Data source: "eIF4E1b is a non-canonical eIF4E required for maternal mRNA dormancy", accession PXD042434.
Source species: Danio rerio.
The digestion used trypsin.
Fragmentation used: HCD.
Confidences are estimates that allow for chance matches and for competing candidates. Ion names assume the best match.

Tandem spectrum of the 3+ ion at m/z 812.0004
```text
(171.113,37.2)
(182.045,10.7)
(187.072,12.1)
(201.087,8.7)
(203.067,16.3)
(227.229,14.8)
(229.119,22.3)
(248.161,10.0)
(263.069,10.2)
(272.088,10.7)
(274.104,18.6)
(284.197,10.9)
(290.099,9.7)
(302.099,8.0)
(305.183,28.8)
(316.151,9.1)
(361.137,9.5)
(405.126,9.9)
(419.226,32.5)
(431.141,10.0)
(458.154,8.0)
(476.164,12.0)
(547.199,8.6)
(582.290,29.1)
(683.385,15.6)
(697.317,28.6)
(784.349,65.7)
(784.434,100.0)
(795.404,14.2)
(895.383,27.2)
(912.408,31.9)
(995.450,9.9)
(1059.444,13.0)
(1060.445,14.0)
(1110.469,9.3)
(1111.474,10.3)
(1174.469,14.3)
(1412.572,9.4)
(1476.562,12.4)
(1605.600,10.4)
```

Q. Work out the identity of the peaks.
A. 248.161 -> y2+ +TK; 305.183 -> y3+ +G; 419.226 -> y4+ +N; 582.290 -> y5+ +Y; 697.317 -> y6+ +D; 784.349 -> y7+ +S; 912.408 -> y8+ +Q; 1059.444 -> y9+ +M(ox); 1174.469 -> y10+ +D; 171.113 -> b2+ +GI; 284.197 -> b3+ +I; 895.383 -> y8-NH3+; 995.450 -> y9-CH4SO+; 1110.469 -> y10-CH4SO+; 187.072 -> DA internal; 201.087 -> AE internal; 203.067 -> DS internal; 229.119 -> ID internal; 263.069 -> DM(ox) internal; 272.088 -> DSS-H2O internal; 274.104 -> SDA internal; 290.099 -> DSS internal; 302.099 -> DDA internal; 316.151 -> IDS internal; 361.137 -> SSDA internal; 405.126 -> DSSD internal; 431.141 -> AEDD internal; 1060.445 -> y9+ isotope; 1111.474 -> y10-CH4SO+ isotope

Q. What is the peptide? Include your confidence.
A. GIIDSSDAAEDDADM(ox)QSDYNGTK (confidence 0.99)

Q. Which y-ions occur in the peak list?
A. y2, y3, y4, y5, y6, y7, y8, y9 and y10.

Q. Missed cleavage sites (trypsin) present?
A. Count: 0.

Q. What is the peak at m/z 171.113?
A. The peak at m/z 171.113 is assigned to b2+, which represents the first 2 residues (GI), charge 1+.

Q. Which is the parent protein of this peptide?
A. Myosin-11a isoform X1 (myh11a, A0A8M9QFE6), residues 1958 to 1980.